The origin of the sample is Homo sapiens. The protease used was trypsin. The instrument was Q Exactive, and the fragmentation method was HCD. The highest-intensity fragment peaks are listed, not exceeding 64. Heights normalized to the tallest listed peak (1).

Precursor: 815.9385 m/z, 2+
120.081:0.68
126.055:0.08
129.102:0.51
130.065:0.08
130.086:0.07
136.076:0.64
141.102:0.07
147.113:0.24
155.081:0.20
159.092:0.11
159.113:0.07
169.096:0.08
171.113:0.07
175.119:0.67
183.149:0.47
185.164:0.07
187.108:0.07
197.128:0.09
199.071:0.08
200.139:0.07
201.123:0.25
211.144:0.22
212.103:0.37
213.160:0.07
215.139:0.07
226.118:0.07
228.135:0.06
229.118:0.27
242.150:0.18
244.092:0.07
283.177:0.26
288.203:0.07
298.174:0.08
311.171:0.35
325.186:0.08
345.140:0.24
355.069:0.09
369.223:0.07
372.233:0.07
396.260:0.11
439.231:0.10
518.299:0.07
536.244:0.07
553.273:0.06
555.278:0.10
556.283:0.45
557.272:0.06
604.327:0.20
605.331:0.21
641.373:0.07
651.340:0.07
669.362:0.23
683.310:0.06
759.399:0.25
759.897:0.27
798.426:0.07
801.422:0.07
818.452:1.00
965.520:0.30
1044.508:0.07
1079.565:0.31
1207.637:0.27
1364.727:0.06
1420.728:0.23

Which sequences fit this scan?
LPGGVQNFPQFSALR, probability 99%

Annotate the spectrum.
mz,ion
175.119,y1
288.203,y2
818.452,y7
965.520,y8
1079.565,y9
1420.728,y13
759.399,y14(2+)
211.144,b2
325.186,b4
801.422,y7-NH3
183.149,a2
212.103,int PGG
311.171,int PGGV
439.231,int PGGVQ
553.273,int PGGVQN
120.081,F immonium
759.897,y14(2+) isotope